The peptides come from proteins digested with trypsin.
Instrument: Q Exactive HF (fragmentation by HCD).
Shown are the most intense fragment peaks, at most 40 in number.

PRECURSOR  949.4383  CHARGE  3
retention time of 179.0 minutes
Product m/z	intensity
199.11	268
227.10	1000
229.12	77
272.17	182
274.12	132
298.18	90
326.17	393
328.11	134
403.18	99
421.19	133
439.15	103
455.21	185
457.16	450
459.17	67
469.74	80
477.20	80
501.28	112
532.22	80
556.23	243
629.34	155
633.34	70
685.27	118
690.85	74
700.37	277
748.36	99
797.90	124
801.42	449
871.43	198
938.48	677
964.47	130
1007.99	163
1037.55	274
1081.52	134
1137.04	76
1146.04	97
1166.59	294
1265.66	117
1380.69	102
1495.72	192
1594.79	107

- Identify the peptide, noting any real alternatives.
  DDPEVQ(deam)FSWFVDDVEVHTAQTQPR (fairly high, 90%) or DDPEVQFSWFVDDVEVHTAQTQPR as its M+1 isotope (very low, 10%)
The 1 Da shift has two readings: isotope or deamidation.

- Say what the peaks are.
  - 272.17: y2
- 501.28: y4
- 629.34: y5
- 700.37: y6
- 801.42: y7
- 938.48: y8
- 469.74: y8++
- 1037.55: y9
- 1166.59: y10
- 1265.66: y11
- 633.34: y11++
- 1380.69: y12
- 690.85: y12++
- 1495.72: y13
- 748.36: y13++
- 1594.79: y14
- 797.90: y14++
- 871.43: y15++
- 964.47: y16++
- 1007.99: y17++
- 1081.52: y18++
- 1146.04: y19++
- 328.11: b3
- 457.16: b4
- 556.23: b5
- 685.27: b6
- 1137.04: y19-H2O++
- 439.15: b4-H2O
- 199.11: int PE-CO
- 227.10: int PE
- 229.12: int EV
- 274.12: int SW
- 326.17: int PEV
- 403.18: int FSW-H2O
- 421.19: int FSW
- 455.21: int PEVQ(deam)
- 459.17: int DDVE
- 477.20: int FVDD